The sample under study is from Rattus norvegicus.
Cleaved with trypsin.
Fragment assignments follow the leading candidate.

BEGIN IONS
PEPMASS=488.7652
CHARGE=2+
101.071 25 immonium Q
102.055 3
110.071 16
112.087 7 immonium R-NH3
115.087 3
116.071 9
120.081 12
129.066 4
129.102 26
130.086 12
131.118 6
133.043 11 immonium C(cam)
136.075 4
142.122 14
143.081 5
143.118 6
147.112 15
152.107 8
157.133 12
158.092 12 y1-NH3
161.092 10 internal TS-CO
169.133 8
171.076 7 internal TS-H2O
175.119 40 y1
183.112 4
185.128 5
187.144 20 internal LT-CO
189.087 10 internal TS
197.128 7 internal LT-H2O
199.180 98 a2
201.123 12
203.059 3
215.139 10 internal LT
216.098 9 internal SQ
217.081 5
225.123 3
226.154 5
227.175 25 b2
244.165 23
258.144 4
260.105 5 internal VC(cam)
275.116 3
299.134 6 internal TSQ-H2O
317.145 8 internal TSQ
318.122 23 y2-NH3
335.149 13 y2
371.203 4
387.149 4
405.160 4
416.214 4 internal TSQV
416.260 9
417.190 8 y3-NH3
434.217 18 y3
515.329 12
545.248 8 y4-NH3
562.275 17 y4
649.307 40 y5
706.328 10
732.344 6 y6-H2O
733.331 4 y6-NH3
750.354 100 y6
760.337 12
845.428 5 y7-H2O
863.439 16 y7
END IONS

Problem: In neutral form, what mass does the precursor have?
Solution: 975.516 Da, calculated as (m/z − 1.00728) × 2.

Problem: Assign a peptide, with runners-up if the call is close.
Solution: LLTSQVC(cam)R [confident, 99%]

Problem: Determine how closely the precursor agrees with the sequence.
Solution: The calculated m/z equals 488.7659; accordingly, the error equals -1.3 ppm.